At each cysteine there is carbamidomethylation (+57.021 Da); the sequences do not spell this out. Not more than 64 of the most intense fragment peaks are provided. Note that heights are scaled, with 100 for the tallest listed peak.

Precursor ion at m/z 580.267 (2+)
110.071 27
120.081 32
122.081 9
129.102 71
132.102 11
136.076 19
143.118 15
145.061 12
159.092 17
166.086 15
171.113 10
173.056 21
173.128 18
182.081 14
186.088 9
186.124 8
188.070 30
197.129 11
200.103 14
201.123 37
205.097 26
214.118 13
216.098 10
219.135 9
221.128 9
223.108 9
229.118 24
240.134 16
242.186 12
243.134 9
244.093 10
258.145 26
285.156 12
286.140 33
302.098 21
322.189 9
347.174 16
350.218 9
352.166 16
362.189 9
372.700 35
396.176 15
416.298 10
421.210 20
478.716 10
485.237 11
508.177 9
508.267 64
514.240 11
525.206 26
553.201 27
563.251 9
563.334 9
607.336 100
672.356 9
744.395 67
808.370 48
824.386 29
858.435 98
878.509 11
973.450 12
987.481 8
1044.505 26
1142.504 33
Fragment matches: 205.097 y_1 | 352.166 y_2 | 508.267 y_3 | 607.336 y_4 | 744.395 y_5 | 372.700 y_5^2+ | 858.435 y_6 | 987.481 y_7 | 1044.505 y_8 | 173.056 b_2 | 302.098 b_3 | 553.201 b_5 | 808.370 b_7 | 421.210 y_6-17^2+ | 485.237 y_7-18^2+ | 514.240 y_8-17^2+ | 396.176 b_7-17^2+ | 145.061 a_2 | 525.206 a_5 | 216.098 int EN-28 | 244.093 int EN | 110.071 imm H | 120.081 imm F | 159.092 imm W
Hits:
- DGENHVRFW	99%
PTMs: none
Matched intensity: 54%
Cleavages seen: 8 of 8
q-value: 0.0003
Measured neutral mass: 1158.519 Da

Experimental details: Species of origin: Caenorhabditis elegans. Conditions of this sample: strain: syp-4::ha(ie29); gfp::cosa-1(meIs8); genotype: HA-tagged SYP-4, GFP-tagged COSA-1; material: meiotic nuclei from germline; time: young adult (48 hours after L1); medium: peptone-enriched nematode growth medium with E. coli OP50; treatment: bait: anti-HA antibody (SYP-4::HA); extract: anti-HA immunoprecipitation, in-gel digestion. For digestion, chymotrypsin was used.